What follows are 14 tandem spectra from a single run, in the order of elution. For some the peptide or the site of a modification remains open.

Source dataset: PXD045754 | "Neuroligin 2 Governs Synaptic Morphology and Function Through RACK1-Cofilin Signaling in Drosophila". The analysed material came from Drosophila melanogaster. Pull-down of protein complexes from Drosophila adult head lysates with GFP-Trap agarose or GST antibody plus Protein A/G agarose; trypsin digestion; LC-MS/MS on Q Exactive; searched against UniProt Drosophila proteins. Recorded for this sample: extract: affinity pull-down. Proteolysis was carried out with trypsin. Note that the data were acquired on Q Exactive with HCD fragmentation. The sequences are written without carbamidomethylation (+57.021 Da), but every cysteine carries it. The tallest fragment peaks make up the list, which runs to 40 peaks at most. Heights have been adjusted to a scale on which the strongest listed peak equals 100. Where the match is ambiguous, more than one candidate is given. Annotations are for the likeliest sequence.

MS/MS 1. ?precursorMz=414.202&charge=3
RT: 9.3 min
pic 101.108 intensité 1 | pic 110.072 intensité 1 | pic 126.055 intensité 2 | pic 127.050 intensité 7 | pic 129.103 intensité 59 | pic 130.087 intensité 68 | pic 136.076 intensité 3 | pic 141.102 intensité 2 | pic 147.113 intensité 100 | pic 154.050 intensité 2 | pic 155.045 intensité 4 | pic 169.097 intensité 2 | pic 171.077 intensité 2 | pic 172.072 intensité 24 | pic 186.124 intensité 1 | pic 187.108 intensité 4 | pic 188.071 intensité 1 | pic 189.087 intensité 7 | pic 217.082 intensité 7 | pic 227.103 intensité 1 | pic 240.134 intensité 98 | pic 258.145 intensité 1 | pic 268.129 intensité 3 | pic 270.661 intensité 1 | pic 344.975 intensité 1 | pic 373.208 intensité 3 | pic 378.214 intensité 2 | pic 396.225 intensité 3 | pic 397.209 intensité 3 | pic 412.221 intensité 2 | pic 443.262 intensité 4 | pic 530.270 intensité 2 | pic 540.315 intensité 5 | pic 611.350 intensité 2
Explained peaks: 101.108: K immonium, 110.072: H immonium, 129.103: y1-H2O+, 130.087: y1-NH3+, 141.102: AP-CO internal, 147.113: y1+, 169.097: AP internal, 187.108: y3++, 227.103: PE internal, 240.134: AAP internal, 258.145: y5++, 373.208: y3+
Matches:
1. HGAGSSSAAAAPEK | 60%
2. something else | 40%
Observed mass: 1239.584 Da

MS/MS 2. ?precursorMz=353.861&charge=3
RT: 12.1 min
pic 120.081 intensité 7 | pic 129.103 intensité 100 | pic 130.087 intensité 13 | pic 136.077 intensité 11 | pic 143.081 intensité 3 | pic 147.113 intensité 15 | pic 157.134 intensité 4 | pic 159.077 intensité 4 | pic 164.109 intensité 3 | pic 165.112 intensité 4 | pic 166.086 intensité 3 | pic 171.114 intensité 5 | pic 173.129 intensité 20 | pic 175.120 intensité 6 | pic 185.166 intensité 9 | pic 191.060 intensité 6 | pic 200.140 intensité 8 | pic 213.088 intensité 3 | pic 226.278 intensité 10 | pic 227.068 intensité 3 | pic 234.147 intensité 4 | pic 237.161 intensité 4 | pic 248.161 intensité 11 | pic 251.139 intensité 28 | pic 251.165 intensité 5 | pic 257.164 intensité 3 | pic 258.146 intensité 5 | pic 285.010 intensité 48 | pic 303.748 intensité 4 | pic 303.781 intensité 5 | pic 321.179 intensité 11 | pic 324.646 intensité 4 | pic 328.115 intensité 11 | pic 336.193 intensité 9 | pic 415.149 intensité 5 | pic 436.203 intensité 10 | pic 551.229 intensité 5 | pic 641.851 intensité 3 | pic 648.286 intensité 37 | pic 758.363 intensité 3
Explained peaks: 129.103: y1-H2O+, 130.087: y1-NH3+, 147.113: y1+, 185.166: a2+, 234.147: y2+, 321.179: y3+, 324.646: y6++, 328.115: PDD internal, 415.149: PDDS internal, 436.203: y4+, 551.229: y5+, 648.286: y6+, 758.363: y7-H2O+
Matches:
1. VLAKPDDSSK | 99%
PTMs: none | Chemical formula: C45H78N12O17 | Monoisotopic mass: 1058.5608 Da | Bonds covered: 6 of 9 | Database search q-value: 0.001 | Species: Drosophila melanogaster | Observed mass: 1058.561 Da | Residues whose order the peaks leave open: V1-K4

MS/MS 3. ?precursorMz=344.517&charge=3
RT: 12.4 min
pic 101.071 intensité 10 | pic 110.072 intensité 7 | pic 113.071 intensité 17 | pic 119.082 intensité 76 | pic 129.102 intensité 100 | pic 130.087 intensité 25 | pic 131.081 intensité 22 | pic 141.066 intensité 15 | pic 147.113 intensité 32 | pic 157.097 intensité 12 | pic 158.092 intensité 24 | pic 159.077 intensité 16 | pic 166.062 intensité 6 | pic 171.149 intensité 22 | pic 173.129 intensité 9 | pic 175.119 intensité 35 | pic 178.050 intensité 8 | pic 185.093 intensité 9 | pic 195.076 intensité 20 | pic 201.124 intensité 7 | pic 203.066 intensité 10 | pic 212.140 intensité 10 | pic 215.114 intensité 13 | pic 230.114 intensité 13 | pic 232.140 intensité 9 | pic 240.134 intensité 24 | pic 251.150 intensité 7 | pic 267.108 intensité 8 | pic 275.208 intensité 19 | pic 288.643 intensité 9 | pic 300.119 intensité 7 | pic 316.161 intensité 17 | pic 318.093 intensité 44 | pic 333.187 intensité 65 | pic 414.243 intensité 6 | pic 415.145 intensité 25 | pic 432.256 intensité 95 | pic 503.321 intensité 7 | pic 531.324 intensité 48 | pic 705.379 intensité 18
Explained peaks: 101.071: Q immonium, 129.102: y1-H2O+, 130.087: y1-NH3+, 147.113: y1+, 230.114: b2+, 275.208: y2+, 503.321: y4+, 705.379: y6+
Matches:
1. TQPSDDLKK | 90%
PTMs: none | Chemical formula: C43H74N12O17 | Monoisotopic mass: 1030.5295 Da | Bonds covered: 5 of 8 | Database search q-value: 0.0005 | Species: Drosophila melanogaster | Observed mass: 1030.529 Da | Residues whose order the peaks leave open: T1-Q2, S4-D5, D6-L7

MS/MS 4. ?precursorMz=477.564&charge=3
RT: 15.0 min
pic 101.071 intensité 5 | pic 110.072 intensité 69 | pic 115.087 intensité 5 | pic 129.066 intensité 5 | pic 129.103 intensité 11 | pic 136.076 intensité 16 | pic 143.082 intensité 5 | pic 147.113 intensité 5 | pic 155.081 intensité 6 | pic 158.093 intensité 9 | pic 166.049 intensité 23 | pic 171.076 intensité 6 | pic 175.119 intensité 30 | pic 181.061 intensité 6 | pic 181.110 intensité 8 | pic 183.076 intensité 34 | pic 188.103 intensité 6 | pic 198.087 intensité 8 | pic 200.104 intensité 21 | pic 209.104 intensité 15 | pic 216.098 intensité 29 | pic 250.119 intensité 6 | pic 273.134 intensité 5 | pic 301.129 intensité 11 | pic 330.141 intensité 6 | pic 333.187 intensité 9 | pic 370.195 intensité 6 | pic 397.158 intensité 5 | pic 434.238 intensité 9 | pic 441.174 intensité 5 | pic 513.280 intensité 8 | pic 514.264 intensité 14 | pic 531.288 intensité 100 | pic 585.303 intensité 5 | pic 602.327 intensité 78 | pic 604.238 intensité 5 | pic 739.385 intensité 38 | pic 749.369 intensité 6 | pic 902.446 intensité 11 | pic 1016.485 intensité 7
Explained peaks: 101.071: Q immonium, 110.072: H immonium, 136.076: Y immonium, 158.093: y1-NH3+, 175.119: y1+, 181.110: HA-CO internal, 183.076: b2-NH3+, 188.103: NT-CO internal, 198.087: NT-H2O internal, 200.104: b2+, 209.104: HA internal, 216.098: NT internal, 273.134: YH-CO internal, 301.129: YH internal, 330.141: NTN internal, 333.187: y3+, 370.195: y7++, 434.238: y4+, 513.280: y5-H2O+, 514.264: y5-NH3+, 531.288: y5+, 585.303: y6-NH3+, 602.327: y6+, 739.385: y7+, 902.446: y8+, 1016.485: y9+
Matches:
1. AQNTNYHAPTSAR | 99%
PTMs: none | Chemical formula: C59H91N21O21 | Monoisotopic mass: 1429.6698 Da | Bonds covered: 9 of 12 | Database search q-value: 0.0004 | Species: Drosophila melanogaster | Observed mass: 1429.670 Da | Residues whose order the peaks leave open: A1-Q2, N3-T4, S11-A12

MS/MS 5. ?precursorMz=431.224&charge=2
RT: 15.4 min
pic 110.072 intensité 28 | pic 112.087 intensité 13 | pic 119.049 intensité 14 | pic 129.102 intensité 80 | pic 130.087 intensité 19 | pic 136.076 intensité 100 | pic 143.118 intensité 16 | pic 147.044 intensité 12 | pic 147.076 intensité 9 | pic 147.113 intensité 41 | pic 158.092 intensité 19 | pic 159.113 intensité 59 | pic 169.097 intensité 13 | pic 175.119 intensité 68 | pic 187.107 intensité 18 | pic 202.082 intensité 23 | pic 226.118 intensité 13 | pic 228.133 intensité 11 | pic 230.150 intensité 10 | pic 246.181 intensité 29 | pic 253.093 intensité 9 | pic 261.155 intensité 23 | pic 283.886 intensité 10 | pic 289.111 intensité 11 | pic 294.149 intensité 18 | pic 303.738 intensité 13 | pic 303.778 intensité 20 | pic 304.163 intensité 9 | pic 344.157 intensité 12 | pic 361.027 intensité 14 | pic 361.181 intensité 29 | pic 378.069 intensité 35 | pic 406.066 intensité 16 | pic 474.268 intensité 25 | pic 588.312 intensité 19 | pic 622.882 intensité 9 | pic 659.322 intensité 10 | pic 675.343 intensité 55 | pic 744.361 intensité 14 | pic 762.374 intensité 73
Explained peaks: 112.087: R-NH3 immonium, 158.092: y1-NH3+, 159.113: a2+, 169.097: b2-H2O+, 175.119: y1+, 187.107: b2+, 202.082: SN internal, 228.133: NL internal, 304.163: y2+, 344.157: y3-NH3+, 361.181: y3+, 474.268: y4+, 588.312: y5+, 675.343: y6+, 744.361: y7-H2O+, 762.374: y7+
Matches:
1. VSSNLGER | 99%
PTMs: none | Chemical formula: C34H60N12O14 | Monoisotopic mass: 860.4352 Da | Bonds covered: 7 of 7 | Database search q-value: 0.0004 | Observed mass: 860.433 Da | Residues whose order the peaks leave open: none

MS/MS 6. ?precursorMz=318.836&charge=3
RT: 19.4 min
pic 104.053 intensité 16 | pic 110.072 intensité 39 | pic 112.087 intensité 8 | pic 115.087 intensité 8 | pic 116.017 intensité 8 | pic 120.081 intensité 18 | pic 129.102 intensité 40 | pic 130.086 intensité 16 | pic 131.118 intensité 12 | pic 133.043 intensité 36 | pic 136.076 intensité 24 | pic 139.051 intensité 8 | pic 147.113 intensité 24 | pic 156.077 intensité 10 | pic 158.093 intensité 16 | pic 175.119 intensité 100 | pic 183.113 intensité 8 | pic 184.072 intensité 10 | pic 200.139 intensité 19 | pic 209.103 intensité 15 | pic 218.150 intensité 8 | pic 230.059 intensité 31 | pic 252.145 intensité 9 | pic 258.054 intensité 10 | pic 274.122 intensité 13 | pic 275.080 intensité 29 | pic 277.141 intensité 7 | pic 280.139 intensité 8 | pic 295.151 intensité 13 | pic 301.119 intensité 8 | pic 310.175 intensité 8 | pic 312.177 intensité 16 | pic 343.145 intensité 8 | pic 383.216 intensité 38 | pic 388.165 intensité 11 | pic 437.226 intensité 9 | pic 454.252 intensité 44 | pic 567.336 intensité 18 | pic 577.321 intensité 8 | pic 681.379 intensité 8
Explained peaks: 110.072: H immonium, 112.087: R-NH3 immonium, 133.043: C(cam) immonium, 158.093: y1-NH3+, 175.119: y1+, 209.103: AH internal, 274.122: b2+, 275.080: CN internal, 280.139: AAH internal, 295.151: y2-NH3+, 312.177: y2+, 383.216: y3+, 388.165: b3+, 437.226: y4-NH3+, 454.252: y4+, 567.336: y5+, 681.379: y6+
Matches:
1. ICNLAAHR | 99%
PTMs: only the fixed ones | Chemical formula: C39H67N15O11S | Monoisotopic mass: 953.4865 Da | Bonds covered: 6 of 7 | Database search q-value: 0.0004 | Species: Drosophila melanogaster | Observed mass: 953.486 Da | Residues whose order the peaks leave open: I1-C2

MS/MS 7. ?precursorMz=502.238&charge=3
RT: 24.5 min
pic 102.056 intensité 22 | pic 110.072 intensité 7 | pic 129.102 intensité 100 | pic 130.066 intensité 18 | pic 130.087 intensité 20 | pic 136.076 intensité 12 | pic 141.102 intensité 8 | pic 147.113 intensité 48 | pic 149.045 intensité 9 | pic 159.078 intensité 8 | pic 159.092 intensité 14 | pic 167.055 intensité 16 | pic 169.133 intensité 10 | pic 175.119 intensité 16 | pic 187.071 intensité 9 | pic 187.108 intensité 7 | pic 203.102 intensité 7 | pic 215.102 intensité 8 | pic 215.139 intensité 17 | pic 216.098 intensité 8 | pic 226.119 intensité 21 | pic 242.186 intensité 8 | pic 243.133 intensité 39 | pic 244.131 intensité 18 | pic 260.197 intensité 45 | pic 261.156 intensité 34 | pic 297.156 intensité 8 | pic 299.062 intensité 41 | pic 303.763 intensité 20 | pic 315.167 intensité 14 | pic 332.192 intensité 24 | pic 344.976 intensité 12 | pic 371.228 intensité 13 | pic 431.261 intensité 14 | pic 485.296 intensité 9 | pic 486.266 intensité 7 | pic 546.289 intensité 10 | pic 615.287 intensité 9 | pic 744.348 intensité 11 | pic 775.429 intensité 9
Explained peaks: 102.056: E immonium, 129.102: y1-H2O+, 130.087: y1-NH3+, 147.113: y1+, 159.092: W immonium, 244.131: y2-NH3+, 261.156: y2+, 297.156: b3-H2O+, 315.167: b3+, 332.192: y3+, 431.261: y4+, 546.289: y5+, 615.287: b6+, 744.348: y7-NH3+
Matches:
1. KGEWGGENTDVANK | 99%
PTMs: none | Chemical formula: C63H97N19O24 | Monoisotopic mass: 1503.6954 Da | Bonds covered: 7 of 13 | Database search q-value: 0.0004 | Observed mass: 1503.692 Da | Residues whose order the peaks leave open: K1-E3, W4-G6, E7-T9

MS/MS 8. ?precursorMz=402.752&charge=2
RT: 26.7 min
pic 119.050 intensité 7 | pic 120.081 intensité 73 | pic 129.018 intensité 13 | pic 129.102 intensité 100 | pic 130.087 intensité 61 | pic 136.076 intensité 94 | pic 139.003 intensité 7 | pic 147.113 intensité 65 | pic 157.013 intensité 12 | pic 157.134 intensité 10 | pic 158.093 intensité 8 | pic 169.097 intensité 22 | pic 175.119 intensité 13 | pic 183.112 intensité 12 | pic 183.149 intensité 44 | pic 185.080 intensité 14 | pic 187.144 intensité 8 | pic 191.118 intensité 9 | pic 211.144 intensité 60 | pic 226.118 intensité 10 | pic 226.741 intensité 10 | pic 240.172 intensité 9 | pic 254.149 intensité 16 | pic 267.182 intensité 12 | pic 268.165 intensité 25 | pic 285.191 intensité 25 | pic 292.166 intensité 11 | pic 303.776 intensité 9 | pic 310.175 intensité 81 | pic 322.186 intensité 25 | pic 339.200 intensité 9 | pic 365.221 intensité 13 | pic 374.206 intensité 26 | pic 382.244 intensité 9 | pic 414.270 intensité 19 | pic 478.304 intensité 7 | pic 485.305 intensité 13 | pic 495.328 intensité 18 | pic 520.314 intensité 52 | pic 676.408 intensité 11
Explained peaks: 129.102: y1-H2O+, 130.087: y1-NH3+, 136.076: Y immonium, 147.113: y1+, 169.097: b2-NH3+, 183.112: b4-NH3++, 183.149: PL-CO internal, 211.144: PL internal, 254.149: GVP internal, 267.182: b3-H2O+, 268.165: b3-NH3+, 285.191: b3+, 292.166: y2-H2O+, 310.175: y2+, 365.221: b4-NH3+, 374.206: PLY internal, 382.244: b4+, 478.304: b5-NH3+, 495.328: b5+, 520.314: y4+, 676.408: y6+
Matches:
1. KGVPLYK | 99%
PTMs: none | Chemical formula: C39H65N9O9 | Monoisotopic mass: 803.4905 Da | Bonds covered: 5 of 6 | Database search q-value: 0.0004 | Species: Drosophila melanogaster | Observed mass: 803.489 Da | Residues whose order the peaks leave open: G2-V3

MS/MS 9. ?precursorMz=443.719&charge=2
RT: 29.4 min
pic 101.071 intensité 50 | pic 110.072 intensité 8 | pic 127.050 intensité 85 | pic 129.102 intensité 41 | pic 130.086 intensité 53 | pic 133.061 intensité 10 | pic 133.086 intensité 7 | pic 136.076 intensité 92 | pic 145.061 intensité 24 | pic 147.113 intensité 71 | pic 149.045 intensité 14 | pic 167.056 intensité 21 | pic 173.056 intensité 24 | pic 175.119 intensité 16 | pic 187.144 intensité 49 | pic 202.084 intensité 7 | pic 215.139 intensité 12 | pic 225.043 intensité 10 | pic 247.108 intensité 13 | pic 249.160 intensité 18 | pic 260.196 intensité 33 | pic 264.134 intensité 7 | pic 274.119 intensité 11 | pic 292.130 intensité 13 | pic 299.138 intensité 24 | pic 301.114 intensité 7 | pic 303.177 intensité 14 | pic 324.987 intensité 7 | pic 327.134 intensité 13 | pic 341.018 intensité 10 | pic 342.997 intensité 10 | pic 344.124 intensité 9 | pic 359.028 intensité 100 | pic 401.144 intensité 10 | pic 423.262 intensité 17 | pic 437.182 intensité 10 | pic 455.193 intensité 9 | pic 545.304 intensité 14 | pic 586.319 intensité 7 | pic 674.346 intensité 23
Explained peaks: 101.071: Q immonium, 129.102: y1-H2O+, 130.086: y1-NH3+, 136.076: Y immonium, 145.061: a2+, 147.113: y1+, 173.056: b2+, 260.196: y2+, 301.114: b3+, 423.262: y3+, 455.193: QYY internal, 586.319: y4+
Matches:
1. GDQYYIK | 95%
PTMs: none | Chemical formula: C41H59N9O13 | Monoisotopic mass: 885.4232 Da | Bonds covered: 5 of 6 | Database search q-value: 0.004 | Observed mass: 885.423 Da | Residues whose order the peaks leave open: G1-D2

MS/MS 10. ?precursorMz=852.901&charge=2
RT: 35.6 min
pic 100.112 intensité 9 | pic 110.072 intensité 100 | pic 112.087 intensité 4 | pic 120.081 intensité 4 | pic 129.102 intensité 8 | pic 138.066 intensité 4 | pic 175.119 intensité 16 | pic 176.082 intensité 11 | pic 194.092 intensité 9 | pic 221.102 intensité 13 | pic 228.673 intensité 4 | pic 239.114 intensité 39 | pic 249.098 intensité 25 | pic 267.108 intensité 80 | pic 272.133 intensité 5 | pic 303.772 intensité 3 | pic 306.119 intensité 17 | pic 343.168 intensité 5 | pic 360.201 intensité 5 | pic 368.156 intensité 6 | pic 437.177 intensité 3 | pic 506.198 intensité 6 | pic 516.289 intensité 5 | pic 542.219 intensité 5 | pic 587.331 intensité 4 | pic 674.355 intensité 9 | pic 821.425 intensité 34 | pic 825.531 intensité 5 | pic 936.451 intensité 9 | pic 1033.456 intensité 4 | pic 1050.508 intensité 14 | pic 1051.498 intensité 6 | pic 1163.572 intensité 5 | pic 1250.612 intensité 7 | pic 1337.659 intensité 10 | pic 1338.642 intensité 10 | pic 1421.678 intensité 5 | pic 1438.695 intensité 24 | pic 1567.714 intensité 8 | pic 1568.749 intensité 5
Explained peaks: 110.072: H immonium, 112.087: R-NH3 immonium, 120.081: F immonium, 175.119: y1+, 239.114: a2+, 249.098: b2-H2O+, 267.108: b2+, 272.133: y2-NH3+, 343.168: y3-NH3+, 360.201: y3+, 368.156: b3+, 437.177: b4-H2O+, 516.289: y5+, 542.219: b5+, 587.331: y6+, 674.355: y7+, 821.425: y8+, 936.451: y9+, 1033.456: y10-NH3+, 1050.508: y10+, 1163.572: y11+, 1250.612: y12+, 1337.659: y13+, 1421.678: y14-NH3+, 1438.695: y14+, 1567.714: y15+
Matches:
1. HETSSINDFSAGVANR | 99%
PTMs: none | Chemical formula: C70H109N23O27 | Monoisotopic mass: 1703.7863 Da | Bonds covered: 13 of 15 | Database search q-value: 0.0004 | Observed mass: 1703.787 Da | Residues whose order the peaks leave open: G12-V13, A14-N15

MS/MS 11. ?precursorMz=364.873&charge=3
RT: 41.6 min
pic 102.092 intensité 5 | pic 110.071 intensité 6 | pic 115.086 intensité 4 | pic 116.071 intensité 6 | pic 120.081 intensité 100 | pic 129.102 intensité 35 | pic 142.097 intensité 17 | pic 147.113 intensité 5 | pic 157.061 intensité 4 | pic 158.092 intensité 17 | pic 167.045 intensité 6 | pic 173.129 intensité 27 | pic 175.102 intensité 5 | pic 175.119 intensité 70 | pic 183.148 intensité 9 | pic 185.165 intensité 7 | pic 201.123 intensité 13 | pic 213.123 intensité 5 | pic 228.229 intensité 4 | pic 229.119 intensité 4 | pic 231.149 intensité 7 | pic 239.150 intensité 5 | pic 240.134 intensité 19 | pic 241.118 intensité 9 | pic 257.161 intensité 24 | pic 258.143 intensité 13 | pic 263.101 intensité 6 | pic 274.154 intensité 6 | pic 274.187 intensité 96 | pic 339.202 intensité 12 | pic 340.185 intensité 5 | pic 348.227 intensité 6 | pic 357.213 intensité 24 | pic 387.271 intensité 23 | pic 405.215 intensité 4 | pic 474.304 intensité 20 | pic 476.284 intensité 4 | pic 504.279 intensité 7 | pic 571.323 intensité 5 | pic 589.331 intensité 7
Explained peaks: 120.081: F immonium, 158.092: y1-NH3+, 173.129: SI-CO internal, 175.119: y1+, 201.123: SI internal, 229.119: EV internal, 240.134: b2-H2O+, 241.118: b2-NH3+, 257.161: y2-NH3+, 258.143: b2+, 263.101: FD internal, 274.187: y2+, 339.202: b3-H2O+, 340.185: b3-NH3+, 357.213: b3+, 387.271: y3+, 474.304: y4+, 476.284: a4+, 504.279: b4+, 571.323: y5-H2O+, 589.331: y5+
Matches:
1. KEVFDSIVR | 99%
PTMs: none | Chemical formula: C49H81N13O15 | Monoisotopic mass: 1091.5975 Da | Bonds covered: 7 of 8 | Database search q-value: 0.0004 | Species: Drosophila melanogaster | Observed mass: 1091.597 Da | Residues whose order the peaks leave open: K1-E2

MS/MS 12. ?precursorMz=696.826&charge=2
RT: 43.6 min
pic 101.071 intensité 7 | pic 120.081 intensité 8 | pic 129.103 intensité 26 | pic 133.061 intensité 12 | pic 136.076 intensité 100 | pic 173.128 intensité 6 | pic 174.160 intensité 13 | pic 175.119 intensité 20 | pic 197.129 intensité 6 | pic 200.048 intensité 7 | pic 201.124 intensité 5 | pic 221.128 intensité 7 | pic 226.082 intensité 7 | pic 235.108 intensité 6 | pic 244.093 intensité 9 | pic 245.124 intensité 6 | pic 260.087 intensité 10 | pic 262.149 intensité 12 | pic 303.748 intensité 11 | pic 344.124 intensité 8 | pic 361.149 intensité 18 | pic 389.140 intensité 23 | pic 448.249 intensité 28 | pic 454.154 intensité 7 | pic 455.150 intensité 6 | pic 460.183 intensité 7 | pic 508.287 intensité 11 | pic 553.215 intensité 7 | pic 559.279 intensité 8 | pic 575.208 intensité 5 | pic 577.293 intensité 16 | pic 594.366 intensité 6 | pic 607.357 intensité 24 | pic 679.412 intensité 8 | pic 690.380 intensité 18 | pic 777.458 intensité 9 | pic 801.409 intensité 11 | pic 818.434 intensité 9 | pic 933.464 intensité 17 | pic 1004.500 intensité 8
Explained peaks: 101.071: Q immonium, 136.076: Y immonium, 175.119: y1+, 226.082: b2+, 235.108: YA internal, 244.093: DQ internal, 245.124: y2-NH3+, 262.149: y2+, 361.149: a3+, 389.140: b3+, 448.249: y4+, 460.183: b4+, 559.279: y5-H2O+, 575.208: b5+, 577.293: y5+, 690.380: y6+, 801.409: y7-NH3+, 818.434: y7+, 933.464: y8+, 1004.500: y9+
Matches:
1. (pyro)-QNYADQLESVSR | 99%
PTMs: cyclisation to pyroglutamate on the N-terminus | Chemical formula: C58H89N17O23 | Monoisotopic mass: 1391.6317 Da | Bonds covered: 9 of 11 | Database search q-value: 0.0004 | Species: Drosophila melanogaster | Observed mass: 1391.637 Da | Residues whose order the peaks leave open: Q1-N2, S9-V10

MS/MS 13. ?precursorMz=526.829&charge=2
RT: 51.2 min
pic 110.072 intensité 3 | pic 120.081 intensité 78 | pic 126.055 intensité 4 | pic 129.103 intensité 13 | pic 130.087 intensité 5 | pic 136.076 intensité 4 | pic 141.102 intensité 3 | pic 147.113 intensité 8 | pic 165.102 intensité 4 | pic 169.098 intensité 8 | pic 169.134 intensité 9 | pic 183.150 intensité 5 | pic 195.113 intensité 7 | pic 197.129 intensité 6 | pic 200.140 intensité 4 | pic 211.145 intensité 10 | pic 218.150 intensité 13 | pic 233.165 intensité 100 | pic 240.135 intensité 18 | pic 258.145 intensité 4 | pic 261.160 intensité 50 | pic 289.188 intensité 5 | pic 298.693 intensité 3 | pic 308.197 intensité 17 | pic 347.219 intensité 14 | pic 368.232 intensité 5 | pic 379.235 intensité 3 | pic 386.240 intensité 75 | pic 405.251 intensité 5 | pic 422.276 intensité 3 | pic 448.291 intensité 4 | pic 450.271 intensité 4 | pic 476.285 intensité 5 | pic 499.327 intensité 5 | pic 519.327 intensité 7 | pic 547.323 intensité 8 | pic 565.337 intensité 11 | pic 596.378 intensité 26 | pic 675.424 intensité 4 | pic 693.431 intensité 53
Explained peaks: 120.081: F immonium, 129.103: y1-H2O+, 130.087: y1-NH3+, 141.102: PA-CO internal, 147.113: y1+, 169.098: PA internal, 169.134: VP-CO internal, 183.150: PL-CO internal, 195.113: PP internal, 197.129: VP internal, 200.140: y2-H2O+, 211.145: PL internal, 218.150: y2+, 233.165: a2+, 240.135: PAA internal, 261.160: b2+, 289.188: y3+, 298.693: y6++, 308.197: PPL internal, 347.219: y7++, 368.232: y4-H2O+, 379.235: PLPA internal, 386.240: y4+, 405.251: PPLP internal, 450.271: PLPAA internal, 476.285: PPLPA internal, 499.327: y5+, 547.323: PPLPAA internal, 596.378: y6+, 693.431: y7+
Matches:
1. LFVPPLPAAK | 99%
PTMs: none | Chemical formula: C53H85N11O11 | Monoisotopic mass: 1051.6430 Da | Bonds covered: 8 of 9 | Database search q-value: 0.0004 | Observed mass: 1051.643 Da | Residues whose order the peaks leave open: L1-F2

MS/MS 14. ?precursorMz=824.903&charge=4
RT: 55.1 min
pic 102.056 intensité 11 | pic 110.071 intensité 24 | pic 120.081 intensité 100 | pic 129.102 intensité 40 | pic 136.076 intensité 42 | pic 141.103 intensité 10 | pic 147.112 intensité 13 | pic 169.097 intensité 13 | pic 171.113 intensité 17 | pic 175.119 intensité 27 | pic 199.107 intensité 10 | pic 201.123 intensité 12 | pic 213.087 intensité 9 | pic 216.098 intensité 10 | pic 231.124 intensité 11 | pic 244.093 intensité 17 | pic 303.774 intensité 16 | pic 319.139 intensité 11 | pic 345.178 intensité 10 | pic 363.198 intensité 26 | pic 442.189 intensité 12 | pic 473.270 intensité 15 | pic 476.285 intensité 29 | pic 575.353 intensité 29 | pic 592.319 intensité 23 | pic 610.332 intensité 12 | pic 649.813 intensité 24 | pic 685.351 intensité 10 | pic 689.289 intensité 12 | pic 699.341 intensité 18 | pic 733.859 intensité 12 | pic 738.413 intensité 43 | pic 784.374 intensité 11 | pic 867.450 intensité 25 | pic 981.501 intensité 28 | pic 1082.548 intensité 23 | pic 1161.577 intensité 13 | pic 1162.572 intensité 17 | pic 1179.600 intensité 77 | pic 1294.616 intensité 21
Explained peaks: 102.056: E immonium, 110.071: H immonium, 120.081: F immonium, 136.076: Y immonium, 141.103: PA-CO internal, 169.097: PA internal, 171.113: PT-CO internal, 175.119: y1+, 199.107: PT internal, 201.123: IS internal, 213.087: DP internal, 216.098: TN internal, 244.093: NE internal, 319.139: NFG internal, 345.178: b3+, 363.198: y3+, 473.270: b4+, 476.285: y4+, 575.353: y5+, 592.319: b5-H2O+, 610.332: b5+, 649.813: b12++, 699.341: b13++, 733.859: b14-H2O++, 738.413: y6+, 784.374: b15-H2O++, 867.450: y7+, 981.501: y8+, 1082.548: y9+, 1161.577: y10-H2O+, 1162.572: y10-NH3+, 1179.600: y10+, 1294.616: y11+
Matches:
1. KTDKHPASNFGDVSTFGNVDPTNEYVISTR | 99%
PTMs: none | Chemical formula: C143H218N40O50 | Monoisotopic mass: 3295.5745 Da | Bonds covered: 15 of 29 | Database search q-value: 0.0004 | Species: Drosophila melanogaster | Observed mass: 3295.583 Da | Residues whose order the peaks leave open: K1-D3, P6-D12, S14-V19, S28-T29